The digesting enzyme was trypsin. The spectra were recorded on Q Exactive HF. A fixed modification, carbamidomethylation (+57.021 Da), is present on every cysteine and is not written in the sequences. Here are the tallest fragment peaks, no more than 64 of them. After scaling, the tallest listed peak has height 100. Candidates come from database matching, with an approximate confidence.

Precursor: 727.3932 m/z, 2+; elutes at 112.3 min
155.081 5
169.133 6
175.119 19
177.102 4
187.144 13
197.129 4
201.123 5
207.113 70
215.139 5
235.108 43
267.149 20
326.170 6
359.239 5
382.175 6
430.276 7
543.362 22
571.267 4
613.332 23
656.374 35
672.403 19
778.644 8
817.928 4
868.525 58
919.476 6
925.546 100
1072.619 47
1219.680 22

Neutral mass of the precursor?
Take the m/z, subtract 1.00728, multiply what remains by 2, and you get 1452.772 Da.

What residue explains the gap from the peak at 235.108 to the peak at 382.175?
Spacing 147.067 -> phenylalanine (F), residue mass 147.068.

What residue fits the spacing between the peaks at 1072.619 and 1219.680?
A difference of 147.061 is observed; it matches phenylalanine (F), residue mass 147.068.

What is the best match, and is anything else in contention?
SFFFGPVEIAALR, 0.99

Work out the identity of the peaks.
155.081	int. GP
169.133	int. PV-CO
175.119	y1
197.129	int. PV
207.113	a2
235.108	b2
326.170	int. PVE
359.239	y3
382.175	b3
430.276	y4
543.362	y5
672.403	y6
868.525	y8
925.546	y9
1072.619	y10
1219.680	y11

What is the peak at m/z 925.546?
The peak at m/z 925.546 is y9: the last 9 residues (GPVEIAALR), charge 1+.

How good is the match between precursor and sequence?
Since the calculated m/z is 727.3955, the error works out to -3.2 ppm.

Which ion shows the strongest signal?
m/z 925.546 = y9; the last 9 residues (GPVEIAALR), charge 1+.

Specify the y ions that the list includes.
y1, y3, y4, y5, y6, y8, y9, y10 and y11.